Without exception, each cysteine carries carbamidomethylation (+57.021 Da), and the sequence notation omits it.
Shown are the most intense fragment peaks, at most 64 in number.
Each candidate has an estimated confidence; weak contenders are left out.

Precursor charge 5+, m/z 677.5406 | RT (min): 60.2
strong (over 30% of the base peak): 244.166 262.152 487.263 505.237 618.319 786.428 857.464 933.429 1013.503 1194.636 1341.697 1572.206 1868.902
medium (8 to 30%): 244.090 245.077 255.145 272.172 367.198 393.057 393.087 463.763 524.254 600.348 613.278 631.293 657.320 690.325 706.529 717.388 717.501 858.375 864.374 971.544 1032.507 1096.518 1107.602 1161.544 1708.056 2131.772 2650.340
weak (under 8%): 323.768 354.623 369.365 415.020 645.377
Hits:
* IDEFKNEGVEVVGVSTDSHFSHLAWINTPR (probable)
Modified residues: none; Precursor error: +2.5 ppm; Measured neutral mass: 3382.667 Da
Interpreted peaks: {"272.172": "y2", "487.263": "y4", "600.348": "y5", "786.428": "y6", "857.464": "y7", "1107.602": "y9", "1194.636": "y10", "1341.697": "y11", "1868.902": "y16", "505.237": "b4", "933.429": "b8", "1032.507": "b9", "1161.544": "b10", "255.145": "y2-NH3", "245.077": "internal-DE"}

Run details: The biological source of the sample is Schistosoma mansoni. Sample details: material: esophageal fragment; time: adult, 45 days after mouse infection. Enzyme used for proteolysis: trypsin.